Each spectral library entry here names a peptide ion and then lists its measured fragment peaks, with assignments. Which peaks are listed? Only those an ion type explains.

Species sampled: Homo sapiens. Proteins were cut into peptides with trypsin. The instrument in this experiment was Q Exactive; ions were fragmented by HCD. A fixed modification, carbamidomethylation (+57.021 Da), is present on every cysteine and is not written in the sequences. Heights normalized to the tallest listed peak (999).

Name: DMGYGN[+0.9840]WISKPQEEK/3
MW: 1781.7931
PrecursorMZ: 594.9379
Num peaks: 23
129.10 320 y1-18
130.09 90 y1-17
136.08 240 immonium Y
147.11 159 y1
159.09 145 immonium W
193.10 165 int(GY-28)
201.12 143 int(IS)
219.08 999 a2
221.09 74 int(GY)
247.07 272 b2
258.14 79 y2-18
276.16 93 y2
304.10 194 b3
359.13 69 int(GN[+0.9840]W)
572.80 342 y9^2+
630.31 551 y5
658.83 470 y11^2+
740.36 148 y12^2+
758.41 105 y6
768.87 668 y13^2+
845.43 485 y7
958.52 355 y8
1316.65 76 y11
Probability: 98%